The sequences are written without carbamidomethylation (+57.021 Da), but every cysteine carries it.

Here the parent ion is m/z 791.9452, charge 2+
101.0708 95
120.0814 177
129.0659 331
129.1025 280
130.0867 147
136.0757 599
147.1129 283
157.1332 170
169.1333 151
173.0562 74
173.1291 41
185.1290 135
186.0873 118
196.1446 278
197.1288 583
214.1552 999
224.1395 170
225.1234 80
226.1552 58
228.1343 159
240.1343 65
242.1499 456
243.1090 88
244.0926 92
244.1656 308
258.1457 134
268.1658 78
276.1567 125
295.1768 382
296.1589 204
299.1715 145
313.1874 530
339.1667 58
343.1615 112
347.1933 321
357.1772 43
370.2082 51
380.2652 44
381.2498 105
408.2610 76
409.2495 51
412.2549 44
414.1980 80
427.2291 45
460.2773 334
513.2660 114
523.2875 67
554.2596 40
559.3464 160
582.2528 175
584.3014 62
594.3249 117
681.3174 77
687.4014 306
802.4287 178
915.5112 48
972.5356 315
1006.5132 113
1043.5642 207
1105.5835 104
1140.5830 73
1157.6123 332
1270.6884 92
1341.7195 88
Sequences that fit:
* QIAINAGLDGAVIAEK (almost certain)
Molecular formula: C69H119N19O23
Calculated monoisotopic mass: 1581.8726 Da
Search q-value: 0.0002
Order not fixed by the main ion series: Q1-I2, G10-A11
Peak annotations: 101.07 a1 | 129.07 internal AG | 129.10 y1-H2O | 130.09 y1-NH3 | 147.11 y1 | 157.13 internal IA-CO | 173.06 internal DG | 185.13 internal IA | 186.09 internal NA | 214.16 a2 | 224.14 b2-H2O | 225.12 b2-NH3 | 228.13 internal IN | 242.15 b2 | 243.11 internal NAG | 244.09 internal DGA | 258.15 y2-H2O | 276.16 y2 | 295.18 b3-H2O | 296.16 b3-NH3 | 299.17 internal AIN | 313.19 b3 | 343.16 internal GLDG | 347.19 y3 | 357.18 internal AGLD | 370.21 internal AINA | 408.26 b4-H2O | 409.25 b4-NH3 | 412.25 internal IAIN | 460.28 y4 | 523.29 b5-NH3 | 559.35 y5 | 594.32 b6-NH3 | 687.40 y7 | 802.43 y8 | 915.51 y9 | 972.54 y10 | 1006.51 b11-H2O | 1043.56 y11 | 1105.58 b12-H2O | 1140.58 y12-NH3 | 1157.61 y12 | 1270.69 y13 | 1341.72 y14

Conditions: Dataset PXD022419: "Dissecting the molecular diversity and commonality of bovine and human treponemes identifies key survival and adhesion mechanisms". Recorded for this sample: organism: Treponema pedis; material: cell pellet. Proteins were proteolysed with trypsin. The experiment used Q Exactive as its mass spectrometer.